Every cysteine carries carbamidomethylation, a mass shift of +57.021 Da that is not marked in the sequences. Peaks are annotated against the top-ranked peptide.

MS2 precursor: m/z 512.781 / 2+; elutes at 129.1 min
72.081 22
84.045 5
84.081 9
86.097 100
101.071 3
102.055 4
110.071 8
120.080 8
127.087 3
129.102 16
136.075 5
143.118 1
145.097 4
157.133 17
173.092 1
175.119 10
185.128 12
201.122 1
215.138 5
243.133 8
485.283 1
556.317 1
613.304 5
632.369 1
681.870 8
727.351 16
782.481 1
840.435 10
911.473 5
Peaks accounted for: 175.119 y1 +R | 613.304 y4 +YQF | 727.351 y5 +N | 840.435 y6 +I | 911.473 y7 +A | 185.128 b2 +LA | 157.133 a2 | 84.045 Imm-Q-NH3 | 86.097 Imm-L/I | 101.071 Imm-Q | 120.080 Imm-F | 136.075 Imm-Y
Potential peptides:
1. LAINYQFR (high, 99%)
Calculated monoisotopic mass: 1023.5502 Da
Intensity explained: 67%
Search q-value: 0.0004
Neutral mass: 1023.547 Da
Order not fixed by the main ion series: Y5-F7

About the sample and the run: This one is from Pseudomonas putida KT2440. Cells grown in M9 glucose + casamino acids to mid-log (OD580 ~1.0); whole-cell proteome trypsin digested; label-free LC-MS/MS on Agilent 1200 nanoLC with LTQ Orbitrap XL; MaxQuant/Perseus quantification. Recorded for this sample: strain: PaW85 (KT2440 isogenic); material: whole cells; genotype: wild type; medium: M9 glucose + casamino acids; time: mid-log phase. Enzyme: trypsin. Instrument = LTQ Orbitrap XL.